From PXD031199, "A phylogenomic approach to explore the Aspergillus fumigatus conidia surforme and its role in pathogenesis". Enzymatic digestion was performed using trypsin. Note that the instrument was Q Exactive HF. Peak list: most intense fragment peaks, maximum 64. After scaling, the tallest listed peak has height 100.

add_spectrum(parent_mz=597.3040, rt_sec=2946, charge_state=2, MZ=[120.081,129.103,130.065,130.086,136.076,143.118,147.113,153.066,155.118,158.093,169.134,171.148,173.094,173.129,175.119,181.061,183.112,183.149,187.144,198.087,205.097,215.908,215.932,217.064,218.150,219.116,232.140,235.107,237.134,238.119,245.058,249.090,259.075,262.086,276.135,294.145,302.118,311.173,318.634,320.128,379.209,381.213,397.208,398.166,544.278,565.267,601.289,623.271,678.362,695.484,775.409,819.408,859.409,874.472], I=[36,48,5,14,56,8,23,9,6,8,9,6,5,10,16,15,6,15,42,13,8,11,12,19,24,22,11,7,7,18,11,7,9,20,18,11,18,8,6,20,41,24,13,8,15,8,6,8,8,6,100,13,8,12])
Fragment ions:
immonium F: 120.081
y1-NH3: 158.093
b2: 173.094
y1: 175.119
y2: 232.140
b3-H2O: 302.118
b3: 320.128
y3: 379.209
int. PLAD: 397.208
int. PLADF: 544.278
y5: 565.267
y6: 678.362
y7: 775.409
y8: 874.472
Ranking:
1) ATM[+15.9949]VPLADFGR: very strong
PTMs: oxidation on M3
Formula: C52H84N14O16S
Monoisotopic mass: 1192.5910 Da
Error: +2.0 ppm
Intensity explained: 35%
Bonds covered: 8 of 10
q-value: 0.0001
Protein match: Aspergillopepsin, putaitve (AFUA_7G01200, Q4WAG2)
Peptide ends: one end was not made by the enzyme